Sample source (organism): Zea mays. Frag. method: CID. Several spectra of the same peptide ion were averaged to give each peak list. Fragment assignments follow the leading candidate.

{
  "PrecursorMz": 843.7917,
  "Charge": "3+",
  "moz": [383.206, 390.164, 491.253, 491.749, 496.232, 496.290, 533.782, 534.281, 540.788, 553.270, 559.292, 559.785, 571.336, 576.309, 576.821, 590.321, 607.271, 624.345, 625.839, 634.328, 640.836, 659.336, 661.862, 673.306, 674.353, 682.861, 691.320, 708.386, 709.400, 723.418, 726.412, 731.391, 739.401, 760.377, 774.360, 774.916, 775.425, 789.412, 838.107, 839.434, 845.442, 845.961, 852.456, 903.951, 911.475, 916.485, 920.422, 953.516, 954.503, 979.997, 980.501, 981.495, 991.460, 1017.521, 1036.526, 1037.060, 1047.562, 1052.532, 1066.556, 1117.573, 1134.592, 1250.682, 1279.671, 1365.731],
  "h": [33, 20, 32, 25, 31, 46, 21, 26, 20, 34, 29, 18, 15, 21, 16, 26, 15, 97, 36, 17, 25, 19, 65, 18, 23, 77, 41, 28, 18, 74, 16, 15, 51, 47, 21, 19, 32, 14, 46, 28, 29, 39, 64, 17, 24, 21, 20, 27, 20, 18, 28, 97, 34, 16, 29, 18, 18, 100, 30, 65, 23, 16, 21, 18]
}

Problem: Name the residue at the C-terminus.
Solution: R, that is, arginine.

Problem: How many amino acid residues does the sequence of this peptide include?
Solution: Length: 23 residues.

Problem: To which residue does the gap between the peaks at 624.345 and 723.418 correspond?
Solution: Delta = 99.073; match: valine (V) (residue mass 99.068).

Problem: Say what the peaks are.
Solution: 383.21 is y3 +AHR, 496.29 is y4 +I, 624.35 is y5 +Q, 723.42 is y6 +V, 852.46 is y7 +E, 981.50 is y8 +E, 491.25 is y8^2, 1052.53 is y9 +A, 1279.67 is y11 +NL, 789.41 is y14^2 +NLA, 845.96 is y15^2 +L, 911.48 is y16^2 +M, 980.00 is y17^2 +H, 1036.53 is y18^2 +L, 571.34 is b6, 708.39 is b7 +H, 839.43 is b8 +M, 1066.56 is b10 +LN, 533.78 is b10^2, 590.32 is b11^2 +L, 1250.68 is b12 +A, 625.84 is b12^2, 682.86 is b13^2 +N, 739.40 is b14^2 +L, 774.92 is b15^2 +A, 903.95 is b17^2 +EE, 1017.52 is b19^2 +VQ, 674.35 is b13-NH3^2, 838.11 is precursor-NH3^3, 496.23 is internal HMLN, 491.75 is y8^2+i, 534.28 is b10^2+i, 709.40 is b7+i, 775.43 is b15^2+i, 980.50 is y17^2+i

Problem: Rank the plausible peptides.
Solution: VASSILHMLNLANLAEEVQIAHR
Est. probability: 99%

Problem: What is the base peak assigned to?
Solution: m/z 1052.532 corresponds to y9, i.e. the last 9 residues (AEEVQIAHR), charge 1+.

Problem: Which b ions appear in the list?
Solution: b6, b7, b8, b10, b11, b12, b13, b14, b15, b17 and b19.

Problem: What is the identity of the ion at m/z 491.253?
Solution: The peak at m/z 491.253 is y8^2: the last 8 residues (EEVQIAHR), charge 2+.